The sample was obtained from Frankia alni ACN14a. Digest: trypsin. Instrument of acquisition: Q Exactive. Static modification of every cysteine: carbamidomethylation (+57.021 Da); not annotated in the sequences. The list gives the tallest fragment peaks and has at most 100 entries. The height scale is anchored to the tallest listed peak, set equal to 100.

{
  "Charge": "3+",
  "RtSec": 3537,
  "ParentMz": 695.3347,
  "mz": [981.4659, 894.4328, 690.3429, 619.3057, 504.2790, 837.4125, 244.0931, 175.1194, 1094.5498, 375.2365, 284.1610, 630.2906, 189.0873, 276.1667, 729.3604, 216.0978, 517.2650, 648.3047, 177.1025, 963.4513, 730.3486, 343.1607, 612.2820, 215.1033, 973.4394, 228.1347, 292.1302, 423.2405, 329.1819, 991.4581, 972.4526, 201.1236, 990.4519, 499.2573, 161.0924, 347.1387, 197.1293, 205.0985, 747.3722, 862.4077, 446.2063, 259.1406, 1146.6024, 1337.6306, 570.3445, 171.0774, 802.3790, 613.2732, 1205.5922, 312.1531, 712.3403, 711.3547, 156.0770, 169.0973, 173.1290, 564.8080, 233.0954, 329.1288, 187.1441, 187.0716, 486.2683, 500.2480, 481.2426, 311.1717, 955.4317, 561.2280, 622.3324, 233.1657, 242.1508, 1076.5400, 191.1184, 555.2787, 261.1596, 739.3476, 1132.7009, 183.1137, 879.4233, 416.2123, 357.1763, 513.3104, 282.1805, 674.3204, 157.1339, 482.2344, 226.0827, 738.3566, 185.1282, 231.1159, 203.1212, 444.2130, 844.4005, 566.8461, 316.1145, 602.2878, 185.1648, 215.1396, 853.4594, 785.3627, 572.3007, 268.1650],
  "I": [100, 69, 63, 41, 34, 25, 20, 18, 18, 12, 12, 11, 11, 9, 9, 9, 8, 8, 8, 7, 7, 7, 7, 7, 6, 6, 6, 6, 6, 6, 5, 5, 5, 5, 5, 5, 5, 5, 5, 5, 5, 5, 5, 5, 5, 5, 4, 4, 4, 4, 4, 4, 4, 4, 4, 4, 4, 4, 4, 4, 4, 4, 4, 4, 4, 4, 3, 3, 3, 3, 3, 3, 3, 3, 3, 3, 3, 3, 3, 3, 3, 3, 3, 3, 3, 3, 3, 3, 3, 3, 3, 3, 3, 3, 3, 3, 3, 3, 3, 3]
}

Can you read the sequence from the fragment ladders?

The precursor ion at m/z 695.3347 carries charge 3+, so its neutral mass is 2082.982 Da.

The y ladder begins at 19.018 (water plus a proton) and is read from the C-terminus:
y1 175.1194: +156.1016 = R
y2 276.1667: +101.0473 = T
y3 375.2365: +99.0698 = V
y4 504.2790: +129.0425 = E
y5 619.3057: +115.0267 = D
y6 690.3429: +71.0372 = A
y7 837.4125: +147.0696 = F
y8 894.4328: +57.0203 = G
y9 981.4659: +87.0331 = S
y10 1094.5498: +113.0839 = L/I
y12 1337.6306: +243.0808 = a gap that could be D + Q, or E + N, or G + W
Remainder from the last y ion to MH+: 746.36 = a gap that this step does not resolve

b ions, from the N-terminus, starting at a proton (1.007):
b2 189.0873: +188.0800 = a gap that could be G + M, or S + T
b4 416.2123: +227.1250 = a gap that could be A + R, or L/I + N, or Q + V
b5 517.2650: +101.0527 = T
b6 648.3047: +131.0397 = M
b7 747.3722: +99.0675 = V
b8 862.4077: +115.0355 = D
b9 990.4519: +128.0442 = Q

From these steps alone: [188.0800 Da][227.1250 Da]TMVDQLSGFADEVTR. I and L are not distinguished.

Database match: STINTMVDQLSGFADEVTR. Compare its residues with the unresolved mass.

188.0800 = ST (calculated 188.080)
227.1250 = IN (calculated 227.127)
Calculated mass 2082.989 Da; observed 2082.982 Da.

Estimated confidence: almost certain
Annotation: 175.1194 = y1+; 276.1667 = y2+; 375.2365 = y3+; 504.2790 = y4+; 619.3057 = y5+; 690.3429 = y6+; 837.4125 = y7+; 894.4328 = y8+; 981.4659 = y9+; 1094.5498 = y10+; 1337.6306 = y12+; 189.0873 = b2+; 416.2123 = b4+; 517.2650 = b5+; 648.3047 = b6+; 747.3722 = b7+; 862.4077 = b8+; 990.4519 = b9+; 259.1406 = y2-NH3+; 486.2683 = y4-H2O+; 963.4513 = y9-H2O+; 482.2344 = y9-H2O++; 1076.5400 = y10-H2O+; 1205.5922 = y11-NH3+; 171.0774 = b2-H2O+; 284.1610 = b3-H2O+; 499.2573 = b5-H2O+; 630.2906 = b6-H2O+; 729.3604 = b7-H2O+; 730.3486 = b7-NH3+; 972.4526 = b9-H2O+; 973.4394 = b9-NH3+; 161.0924 = a2+; 173.1290 = int(LS-CO); 177.1025 = int(GF-CO); 183.1137 = int(LS-H2O); 187.0716 = int(AD); 187.1441 = int(TI-CO); 197.1293 = int(TI-H2O); 201.1236 = int(LS); 203.1212 = int(MV-CO); 205.0985 = int(GF); 215.1033 = int(VD); 215.1396 = int(TI); 216.0978 = int(NT); 228.1347 = int(IN); 231.1159 = int(MV); 233.0954 = int(TM); 242.1508 = int(QL); 244.0931 = int(DQ); 292.1302 = int(SGF); 311.1717 = int(TIN-H2O); 316.1145 = int(ADE); 329.1288 = int(NTM-H2O); 329.1819 = int(TIN); 343.1607 = int(VDQ); 347.1387 = int(NTM); 357.1763 = int(DQL); 444.2130 = int(DQLS); 446.2063 = int(NTMV); 991.4581 = b9+ 13C